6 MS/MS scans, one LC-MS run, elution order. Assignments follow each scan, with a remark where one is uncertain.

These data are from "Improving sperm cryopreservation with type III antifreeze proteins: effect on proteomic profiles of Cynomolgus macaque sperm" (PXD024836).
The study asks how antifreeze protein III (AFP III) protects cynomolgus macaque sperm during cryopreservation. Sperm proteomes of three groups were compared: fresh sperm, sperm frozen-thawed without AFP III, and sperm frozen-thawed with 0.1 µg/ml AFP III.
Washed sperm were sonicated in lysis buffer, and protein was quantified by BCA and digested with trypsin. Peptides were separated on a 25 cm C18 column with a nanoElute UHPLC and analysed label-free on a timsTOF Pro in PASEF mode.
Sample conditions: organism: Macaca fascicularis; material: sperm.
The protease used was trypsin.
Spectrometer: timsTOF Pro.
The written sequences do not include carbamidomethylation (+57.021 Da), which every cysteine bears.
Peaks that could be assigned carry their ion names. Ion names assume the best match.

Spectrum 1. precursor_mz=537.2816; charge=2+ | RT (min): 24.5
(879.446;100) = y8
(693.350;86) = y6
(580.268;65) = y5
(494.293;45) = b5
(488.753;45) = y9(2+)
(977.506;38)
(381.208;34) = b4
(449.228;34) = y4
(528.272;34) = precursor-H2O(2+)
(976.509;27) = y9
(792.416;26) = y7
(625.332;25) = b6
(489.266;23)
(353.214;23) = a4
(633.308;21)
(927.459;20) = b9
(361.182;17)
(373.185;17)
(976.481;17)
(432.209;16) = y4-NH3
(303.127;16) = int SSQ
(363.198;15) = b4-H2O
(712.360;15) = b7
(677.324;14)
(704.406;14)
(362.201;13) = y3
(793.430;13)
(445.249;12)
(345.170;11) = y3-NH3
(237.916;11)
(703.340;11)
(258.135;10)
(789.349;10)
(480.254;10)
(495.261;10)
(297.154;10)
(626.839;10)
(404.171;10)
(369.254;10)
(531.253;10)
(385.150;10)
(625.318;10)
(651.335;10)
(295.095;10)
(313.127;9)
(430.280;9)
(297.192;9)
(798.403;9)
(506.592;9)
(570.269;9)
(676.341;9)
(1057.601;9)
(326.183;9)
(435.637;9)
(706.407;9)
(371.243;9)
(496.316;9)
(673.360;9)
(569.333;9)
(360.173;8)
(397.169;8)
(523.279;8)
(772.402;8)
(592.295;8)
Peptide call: PPSVIMSSQK (99%)
Calculated mass: 1072.5587 Da
Precursor neutral mass: 1072.549 Da
Peptide ends: one end was not made by the enzyme

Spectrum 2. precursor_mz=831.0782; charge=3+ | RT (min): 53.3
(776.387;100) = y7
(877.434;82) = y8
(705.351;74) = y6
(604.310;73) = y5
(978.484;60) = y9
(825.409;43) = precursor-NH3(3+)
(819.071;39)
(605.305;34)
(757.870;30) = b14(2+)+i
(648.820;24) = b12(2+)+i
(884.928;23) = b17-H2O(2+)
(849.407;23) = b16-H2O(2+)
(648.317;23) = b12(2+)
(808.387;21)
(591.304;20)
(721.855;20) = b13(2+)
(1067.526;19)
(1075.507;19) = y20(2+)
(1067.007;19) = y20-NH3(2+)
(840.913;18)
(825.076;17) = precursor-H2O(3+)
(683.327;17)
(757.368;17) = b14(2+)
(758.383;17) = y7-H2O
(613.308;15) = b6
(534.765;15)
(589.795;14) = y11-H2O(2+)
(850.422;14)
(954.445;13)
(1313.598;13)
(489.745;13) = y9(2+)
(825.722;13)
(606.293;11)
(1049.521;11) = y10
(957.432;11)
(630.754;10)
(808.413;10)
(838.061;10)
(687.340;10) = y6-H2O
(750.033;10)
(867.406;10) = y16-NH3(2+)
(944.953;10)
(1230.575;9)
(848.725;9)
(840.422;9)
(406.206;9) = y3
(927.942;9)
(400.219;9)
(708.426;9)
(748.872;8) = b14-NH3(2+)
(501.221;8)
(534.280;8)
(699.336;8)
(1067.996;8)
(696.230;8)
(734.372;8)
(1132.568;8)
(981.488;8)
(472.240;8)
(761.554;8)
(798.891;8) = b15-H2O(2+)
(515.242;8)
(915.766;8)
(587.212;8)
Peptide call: DLLN[Deamidated]GVKPQDVDFATTATPTQMK (90%)
Calculated mass: 2490.2312 Da
Precursor neutral mass: 2490.213 Da

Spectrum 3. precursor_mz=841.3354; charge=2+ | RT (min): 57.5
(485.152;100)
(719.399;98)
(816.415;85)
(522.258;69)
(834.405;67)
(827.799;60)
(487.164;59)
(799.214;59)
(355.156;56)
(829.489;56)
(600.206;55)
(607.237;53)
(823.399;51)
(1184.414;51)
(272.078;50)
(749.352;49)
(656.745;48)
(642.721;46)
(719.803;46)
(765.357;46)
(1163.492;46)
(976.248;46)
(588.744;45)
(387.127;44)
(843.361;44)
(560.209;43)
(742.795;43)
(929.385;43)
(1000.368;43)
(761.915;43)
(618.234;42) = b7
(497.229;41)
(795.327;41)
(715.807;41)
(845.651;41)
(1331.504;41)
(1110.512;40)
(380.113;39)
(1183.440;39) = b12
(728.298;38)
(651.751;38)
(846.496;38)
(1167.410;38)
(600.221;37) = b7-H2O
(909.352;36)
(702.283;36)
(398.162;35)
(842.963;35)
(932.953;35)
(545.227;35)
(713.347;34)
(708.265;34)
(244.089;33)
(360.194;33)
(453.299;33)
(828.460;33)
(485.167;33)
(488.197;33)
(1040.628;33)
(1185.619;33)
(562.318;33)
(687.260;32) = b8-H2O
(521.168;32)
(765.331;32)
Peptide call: SDSSGSPSNCFGFVAY (60%)
Precursor neutral mass: 1680.656 Da

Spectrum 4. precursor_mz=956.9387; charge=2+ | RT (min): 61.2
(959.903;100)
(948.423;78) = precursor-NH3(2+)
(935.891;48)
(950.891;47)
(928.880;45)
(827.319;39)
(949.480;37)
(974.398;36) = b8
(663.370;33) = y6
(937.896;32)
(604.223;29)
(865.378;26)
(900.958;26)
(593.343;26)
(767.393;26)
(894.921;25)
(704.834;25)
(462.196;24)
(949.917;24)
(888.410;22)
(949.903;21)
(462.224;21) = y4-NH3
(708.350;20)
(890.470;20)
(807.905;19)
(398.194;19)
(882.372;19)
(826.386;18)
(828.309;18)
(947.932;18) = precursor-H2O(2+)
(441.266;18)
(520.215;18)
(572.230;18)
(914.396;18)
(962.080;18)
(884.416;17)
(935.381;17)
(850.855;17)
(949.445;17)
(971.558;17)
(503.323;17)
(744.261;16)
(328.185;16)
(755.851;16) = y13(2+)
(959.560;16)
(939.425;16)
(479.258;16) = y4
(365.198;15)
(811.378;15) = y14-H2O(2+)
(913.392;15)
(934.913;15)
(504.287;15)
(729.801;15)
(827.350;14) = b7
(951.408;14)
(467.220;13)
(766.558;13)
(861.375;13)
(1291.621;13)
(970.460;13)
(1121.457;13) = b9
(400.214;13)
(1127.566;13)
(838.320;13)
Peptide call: CLEGTHEFFEAIGFQK (50%)
Precursor neutral mass: 1911.863 Da

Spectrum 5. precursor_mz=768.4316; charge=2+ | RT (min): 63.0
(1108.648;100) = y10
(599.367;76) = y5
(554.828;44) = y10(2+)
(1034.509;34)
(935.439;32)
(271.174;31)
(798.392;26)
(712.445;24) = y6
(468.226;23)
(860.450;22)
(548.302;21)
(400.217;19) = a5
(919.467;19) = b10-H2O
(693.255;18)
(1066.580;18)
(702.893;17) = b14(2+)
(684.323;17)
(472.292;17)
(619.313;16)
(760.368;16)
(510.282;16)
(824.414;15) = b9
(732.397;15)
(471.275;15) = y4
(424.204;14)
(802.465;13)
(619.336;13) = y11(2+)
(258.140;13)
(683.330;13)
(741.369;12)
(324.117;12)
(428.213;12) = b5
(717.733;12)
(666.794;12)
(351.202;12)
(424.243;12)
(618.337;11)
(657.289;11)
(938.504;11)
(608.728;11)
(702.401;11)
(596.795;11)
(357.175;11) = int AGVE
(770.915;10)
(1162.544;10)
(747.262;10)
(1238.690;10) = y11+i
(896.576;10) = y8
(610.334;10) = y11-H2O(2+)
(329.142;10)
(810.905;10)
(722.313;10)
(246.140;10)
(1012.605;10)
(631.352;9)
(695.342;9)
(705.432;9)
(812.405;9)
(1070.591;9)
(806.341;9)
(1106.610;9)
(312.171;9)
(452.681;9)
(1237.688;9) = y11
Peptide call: AAGVEPDAILKPELL (99%)
Calculated mass: 1534.8607 Da
Precursor neutral mass: 1534.849 Da
Peptide ends: one end was not made by the enzyme

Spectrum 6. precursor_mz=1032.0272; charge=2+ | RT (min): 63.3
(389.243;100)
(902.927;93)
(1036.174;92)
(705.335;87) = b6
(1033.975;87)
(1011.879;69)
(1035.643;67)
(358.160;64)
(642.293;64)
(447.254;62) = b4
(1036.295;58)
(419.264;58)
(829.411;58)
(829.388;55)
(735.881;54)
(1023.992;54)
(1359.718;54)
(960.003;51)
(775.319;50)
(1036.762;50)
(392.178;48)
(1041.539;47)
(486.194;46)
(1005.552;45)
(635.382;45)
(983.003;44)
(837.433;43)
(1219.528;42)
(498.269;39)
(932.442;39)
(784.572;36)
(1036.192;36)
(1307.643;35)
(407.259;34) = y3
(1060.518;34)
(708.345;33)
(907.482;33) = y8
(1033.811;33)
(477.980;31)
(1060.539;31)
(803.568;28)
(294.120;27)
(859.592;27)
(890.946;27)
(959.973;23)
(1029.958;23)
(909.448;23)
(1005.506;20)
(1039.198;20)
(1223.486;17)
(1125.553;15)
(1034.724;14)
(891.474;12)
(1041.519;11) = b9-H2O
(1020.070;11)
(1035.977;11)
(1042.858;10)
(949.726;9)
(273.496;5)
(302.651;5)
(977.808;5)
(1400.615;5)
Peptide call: VALYEEPEKPNSALDFLK (55%)
Precursor neutral mass: 2062.040 Da